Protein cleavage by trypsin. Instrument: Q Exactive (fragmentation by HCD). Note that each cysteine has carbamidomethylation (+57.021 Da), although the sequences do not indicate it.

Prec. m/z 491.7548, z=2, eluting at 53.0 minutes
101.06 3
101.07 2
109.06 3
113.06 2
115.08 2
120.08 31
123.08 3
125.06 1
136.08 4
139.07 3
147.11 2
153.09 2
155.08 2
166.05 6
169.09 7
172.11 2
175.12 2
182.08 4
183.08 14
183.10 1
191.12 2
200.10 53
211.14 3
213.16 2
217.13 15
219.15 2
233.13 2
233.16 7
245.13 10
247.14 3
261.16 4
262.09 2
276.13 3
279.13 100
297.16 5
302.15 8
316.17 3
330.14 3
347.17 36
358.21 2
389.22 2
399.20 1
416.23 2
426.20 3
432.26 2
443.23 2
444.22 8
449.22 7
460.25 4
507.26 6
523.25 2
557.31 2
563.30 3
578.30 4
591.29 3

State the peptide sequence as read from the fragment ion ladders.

The precursor is at m/z 491.7548, its charge is 2+, and its neutral mass is 981.495 Da.

Start at 19.018 (water plus a proton) and follow the y series from the C-terminus:
y1 182.08: +163.06 = Y
y2 279.13: +97.05 = P
y3 426.20: +147.07 = F
y4 523.25: +97.05 = P
End of the y ladder to MH+: 459.25 = a gap (residues unknown)

Reading from the N-terminal end, the b series starts at a proton (1.007):
b2 200.10: +199.09 = a gap that may be A + Q (this step gives no order)
b3 347.17: +147.07 = F
b4 460.25: +113.08 = L/I
b5 557.31: +97.06 = P
Whole peptide (MH+, less water) minus the last b ion: 407.18 = a gap (residues unknown)

The steps fix [199.09 Da]FLPFPY, where a mass stands for residues that they leave open. Read L as L or I.

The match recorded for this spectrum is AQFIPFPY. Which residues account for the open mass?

199.09 = AQ (calculated 199.096)
Whole peptide: calculated 981.496 Da, measured 981.495.

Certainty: 99%
Assignments: 279.13 is y2 | 200.10 is b2 | 347.17 is b3 | 120.08 is immonium F | 217.13 is int. PF-CO | 183.08 is b2-NH3 | 245.13 is int. PF | 233.16 is int. FI-CO | 460.25 is b4 | 261.16 is int. FI | 136.08 is immonium Y | 182.08 is y1 | 211.14 is int. IP | 426.20 is y3 | 276.13 is int. QF | 330.14 is b3-NH3 | 358.21 is int. FIP | 432.26 is a4 | 389.22 is int. QFI | 101.07 is immonium Q | 523.25 is y4 | 557.31 is b5 | 172.11 is a2 | 443.23 is b4-NH3